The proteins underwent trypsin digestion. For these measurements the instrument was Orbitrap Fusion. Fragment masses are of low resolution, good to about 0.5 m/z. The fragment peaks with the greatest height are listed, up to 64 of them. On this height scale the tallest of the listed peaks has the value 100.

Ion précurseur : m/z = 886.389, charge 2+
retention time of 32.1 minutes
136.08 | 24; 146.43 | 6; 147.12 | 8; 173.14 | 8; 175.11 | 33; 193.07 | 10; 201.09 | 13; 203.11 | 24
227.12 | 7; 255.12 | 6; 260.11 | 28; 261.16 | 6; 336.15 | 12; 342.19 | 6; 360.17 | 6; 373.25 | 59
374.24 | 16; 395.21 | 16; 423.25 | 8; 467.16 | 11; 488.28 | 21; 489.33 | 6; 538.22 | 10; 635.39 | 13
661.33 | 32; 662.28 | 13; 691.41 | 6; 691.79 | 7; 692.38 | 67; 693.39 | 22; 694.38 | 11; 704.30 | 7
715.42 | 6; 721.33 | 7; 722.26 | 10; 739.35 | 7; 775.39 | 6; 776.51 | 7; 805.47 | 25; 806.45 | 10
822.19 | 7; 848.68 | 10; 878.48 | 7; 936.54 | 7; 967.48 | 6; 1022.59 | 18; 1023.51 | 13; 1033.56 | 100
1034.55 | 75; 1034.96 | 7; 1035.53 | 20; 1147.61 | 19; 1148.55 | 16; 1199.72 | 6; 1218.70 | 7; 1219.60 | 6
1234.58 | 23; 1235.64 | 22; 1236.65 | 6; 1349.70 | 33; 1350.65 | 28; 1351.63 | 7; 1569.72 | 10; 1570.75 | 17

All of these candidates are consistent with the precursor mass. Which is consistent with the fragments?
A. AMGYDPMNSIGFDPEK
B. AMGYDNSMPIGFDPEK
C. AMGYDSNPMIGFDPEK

Answer: C
Totals of matched b and y ions: 14 for A, 16 for B and 18 for C.

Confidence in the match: 99%
Peak assignments: imm(Y) = 136.08, y1 = 147.12, a2 = 175.11, b2 = 203.11, b3 = 260.11, y3 = 373.25, y3 M+1 = 374.24, a4 = 395.21, b4 = 423.25, y4 = 488.28, y4 M+1 = 489.33, b5 = 538.22, y5 = 635.39, y6 = 692.38, y6 M+1 = 693.39, b7-H2O = 721.33, b7-NH3 = 722.26, b7 = 739.35, y14-H2O^2 = 776.51, y7 = 805.47, y7 M+1 = 806.45, y8 = 936.54, b9 = 967.48, y9 = 1033.56, y9 M+1 = 1034.55, y10 = 1147.61, y10 M+1 = 1148.55, y11 = 1234.58, y11 M+1 = 1235.64, y12 = 1349.70, y12 M+1 = 1350.65, y14 = 1569.72